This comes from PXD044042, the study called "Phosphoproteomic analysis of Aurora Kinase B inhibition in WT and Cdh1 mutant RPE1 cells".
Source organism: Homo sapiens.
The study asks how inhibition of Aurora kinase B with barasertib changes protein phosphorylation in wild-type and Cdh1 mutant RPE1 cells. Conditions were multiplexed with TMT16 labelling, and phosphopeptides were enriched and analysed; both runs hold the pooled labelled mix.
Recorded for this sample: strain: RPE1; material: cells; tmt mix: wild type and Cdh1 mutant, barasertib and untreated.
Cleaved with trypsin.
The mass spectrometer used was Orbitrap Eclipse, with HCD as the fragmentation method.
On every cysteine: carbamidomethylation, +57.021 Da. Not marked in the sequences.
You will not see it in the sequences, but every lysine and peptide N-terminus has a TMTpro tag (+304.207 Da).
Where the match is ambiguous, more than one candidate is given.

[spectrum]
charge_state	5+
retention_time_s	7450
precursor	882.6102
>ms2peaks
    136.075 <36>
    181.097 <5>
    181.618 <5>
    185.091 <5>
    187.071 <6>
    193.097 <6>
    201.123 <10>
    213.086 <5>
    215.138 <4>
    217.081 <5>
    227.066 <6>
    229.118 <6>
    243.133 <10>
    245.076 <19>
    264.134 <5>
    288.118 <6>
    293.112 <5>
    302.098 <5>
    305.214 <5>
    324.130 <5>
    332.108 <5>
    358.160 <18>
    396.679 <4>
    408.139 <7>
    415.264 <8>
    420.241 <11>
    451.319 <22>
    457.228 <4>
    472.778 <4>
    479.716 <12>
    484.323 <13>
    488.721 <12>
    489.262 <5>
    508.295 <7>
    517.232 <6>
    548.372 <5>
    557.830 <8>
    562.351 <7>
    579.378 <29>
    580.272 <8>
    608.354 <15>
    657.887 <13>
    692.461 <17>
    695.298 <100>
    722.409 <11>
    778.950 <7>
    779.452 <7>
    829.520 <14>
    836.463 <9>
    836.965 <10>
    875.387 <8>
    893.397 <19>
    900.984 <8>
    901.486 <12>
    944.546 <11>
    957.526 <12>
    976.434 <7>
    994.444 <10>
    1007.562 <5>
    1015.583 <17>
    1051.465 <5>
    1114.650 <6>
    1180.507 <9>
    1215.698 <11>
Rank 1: DCDPTTGETDDEGYEDEYVLEDLEVTVADHIQK, 0.99
Elemental formula: C175[13C]14H288N40[15N]4O74S
Bonds covered: 21 of 32
Protein: Coatomer subunit gamma-1 (COPG1, Q9Y678)
Observed mass: 4408.015 Da
Peak assignments:
695.298 → b3
136.075 → immonium Y
579.378 → y2
451.319 → y1
893.397 → b5
245.076 → int DE
358.160 → int LED
1015.583 → y6
692.461 → y3
608.354 → y8^2
829.520 → y4
657.887 → y9^2
957.526 → y14^2
901.486 → y13^2 iso1
722.409 → y10^2
420.241 → b1
944.546 → y5
1215.698 → y8
243.133 → int LE
836.965 → y12^2 iso1
994.444 → b6
201.123 → int VT
1180.507 → b8
836.463 → y12^2
900.984 → y13^2
875.387 → b5-18
580.272 → b2
557.830 → y7^2
415.264 → y4^2
779.452 → y11^2 iso1
408.139 → int YED
508.295 → y6^2
778.950 → y11^2
562.351 → y2-17
976.434 → b6-18
229.118 → int DL
1114.650 → y7
187.071 → int GE
227.066 → int DE-18
288.118 → int TGE
217.081 → int TD
1051.465 → b7
293.112 → int YE
305.214 → tag ion
332.108 → int TDD
185.091 → int DP-28
302.098 → int DEG
213.086 → int DP
324.130 → int ADH
215.138 → int LE-28
457.228 → int VLED
472.778 → y5^2